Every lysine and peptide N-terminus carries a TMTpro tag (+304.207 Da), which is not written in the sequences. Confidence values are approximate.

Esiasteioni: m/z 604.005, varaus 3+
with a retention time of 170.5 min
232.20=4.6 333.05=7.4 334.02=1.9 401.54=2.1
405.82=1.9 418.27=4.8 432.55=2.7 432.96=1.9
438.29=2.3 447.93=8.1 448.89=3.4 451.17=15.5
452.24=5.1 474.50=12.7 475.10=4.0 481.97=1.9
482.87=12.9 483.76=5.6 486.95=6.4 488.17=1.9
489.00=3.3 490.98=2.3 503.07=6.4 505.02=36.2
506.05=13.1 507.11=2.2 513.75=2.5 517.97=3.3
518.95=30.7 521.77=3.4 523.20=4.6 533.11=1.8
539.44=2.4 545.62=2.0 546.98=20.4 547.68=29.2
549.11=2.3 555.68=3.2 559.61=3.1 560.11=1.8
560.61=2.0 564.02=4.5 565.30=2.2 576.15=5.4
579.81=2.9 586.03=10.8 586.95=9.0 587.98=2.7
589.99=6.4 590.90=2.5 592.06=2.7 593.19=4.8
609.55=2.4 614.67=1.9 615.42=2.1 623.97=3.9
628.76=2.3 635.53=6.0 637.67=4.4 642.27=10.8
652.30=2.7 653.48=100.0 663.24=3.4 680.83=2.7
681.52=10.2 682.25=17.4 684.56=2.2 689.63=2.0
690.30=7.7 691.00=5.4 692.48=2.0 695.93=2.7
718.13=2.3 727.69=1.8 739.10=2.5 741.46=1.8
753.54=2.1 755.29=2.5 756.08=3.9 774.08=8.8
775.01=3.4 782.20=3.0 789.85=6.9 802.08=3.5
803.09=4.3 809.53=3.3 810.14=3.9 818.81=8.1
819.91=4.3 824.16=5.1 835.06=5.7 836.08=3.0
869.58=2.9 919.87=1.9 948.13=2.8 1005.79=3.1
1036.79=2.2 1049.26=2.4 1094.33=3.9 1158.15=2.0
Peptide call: AAELIYAGIVGDTGR (0.99)
Modifications: only the fixed ones
Formula: C74[13C]7H133N19[15N]2O25
Share of listed intensity explained: 44%
Peak identities: 333.05 (y3); 447.93 (y4); 448.89 (y4 isotope); 505.02 (y5); 506.05 (y5 isotope); 518.95 (b7^2); 547.68 (b8^2); 576.15 (b3); 586.03 (y6-H2O); 653.48 (b10^2); 681.52 (b11^2); 774.08 (y8); 775.01 (y8 isotope); 818.81 (b14^2)

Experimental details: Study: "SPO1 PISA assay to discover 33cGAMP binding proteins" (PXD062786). The sample material stems from Bacillus phage SPO1. Digestion was done with trypsin. Instrument: Orbitrap Eclipse; fragmentation: CID. The fragment scans are low resolution (about ±0.5 m/z).